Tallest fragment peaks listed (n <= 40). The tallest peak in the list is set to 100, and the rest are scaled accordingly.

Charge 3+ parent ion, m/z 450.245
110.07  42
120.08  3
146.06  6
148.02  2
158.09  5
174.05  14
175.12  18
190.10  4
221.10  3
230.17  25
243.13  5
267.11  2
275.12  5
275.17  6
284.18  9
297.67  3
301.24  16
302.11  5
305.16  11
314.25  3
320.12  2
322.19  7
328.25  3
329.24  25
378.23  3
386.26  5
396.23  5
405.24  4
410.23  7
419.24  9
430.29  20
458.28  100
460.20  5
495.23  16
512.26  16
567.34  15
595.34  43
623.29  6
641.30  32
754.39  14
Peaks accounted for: 110.07: imm H | 120.08: imm F | 158.09: y1-NH3 | 175.12: y1 | 230.17: cleaved tag | 243.13: internal IE | 267.11: internal EH | 301.24: a1 | 302.11: internal EW(kyn)-H2O | 305.16: y2-NH3 | 320.12: internal EW(kyn) | 322.19: y2 | 329.24: b1 | 410.23: b5-H2O++ | 419.24: b5++ | 430.29: a2 | 458.28: b2 | 495.23: y3-NH3 | 512.26: y3 | 567.34: a3 | 595.34: b3 | 623.29: y4-H2O | 641.30: y4 | 754.39: y5
Interpretation: (tmt)-VEHIEW(kyn)FR
Assignment confidence: 0.90
Chemical formula: C60[13C]4H94N15[15N]O16; Calculated mass: 1347.7138 Da; Intensity explained: 85%; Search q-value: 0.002; Protein match: Small ribosomal subunit protein mS31 (Mrps31, Q61733); Observed mass: 1347.713 Da; Residues the ladder does not order: none

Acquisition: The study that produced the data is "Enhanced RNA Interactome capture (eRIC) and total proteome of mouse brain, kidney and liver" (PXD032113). In terms of species, the sample is from Mus musculus. Conditions of this sample: strain: C57BL/6J; genotype: wild type. Enzyme used for proteolysis: trypsin. Measured on Orbitrap Fusion Lumos.